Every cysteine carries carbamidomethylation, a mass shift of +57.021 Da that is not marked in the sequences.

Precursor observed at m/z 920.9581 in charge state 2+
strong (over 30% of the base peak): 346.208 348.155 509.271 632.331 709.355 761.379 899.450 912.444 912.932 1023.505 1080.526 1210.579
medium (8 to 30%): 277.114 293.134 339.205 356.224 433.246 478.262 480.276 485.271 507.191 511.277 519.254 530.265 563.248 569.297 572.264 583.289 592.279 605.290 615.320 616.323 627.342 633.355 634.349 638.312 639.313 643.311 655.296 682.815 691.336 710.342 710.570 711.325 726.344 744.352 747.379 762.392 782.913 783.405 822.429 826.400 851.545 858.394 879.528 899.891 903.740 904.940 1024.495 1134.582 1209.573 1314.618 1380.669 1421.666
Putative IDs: {"FEALK[Carbamyl]EGGGSLAEYQAK": 0.90}
Modified residues: carbamylation on K5
Precursor mass error: +0.7 ppm
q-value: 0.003
Fragment assignments: b2 (277.11), y3 (346.21), b3 (348.16), internal EALK[Carbamyl] (485.27), y4 (509.27), y12^2 (605.29), b5-NH3 (615.32), b5 (632.33), y5 (638.31), y6-H2O (691.34), y6 (709.36), b6-NH3 (744.35), y14^2 (747.38), b6 (761.38), y15^2 (782.91), y7 (822.43), b8-NH3 (858.39), p-NH3^2 (912.44), y10 (1023.51), y11 (1080.53), y12 (1209.57), y12 13C (1210.58), b13-H2O (1314.62), y13 (1380.67)

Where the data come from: The sample was digested using trypsin. The spectra were recorded on maXis.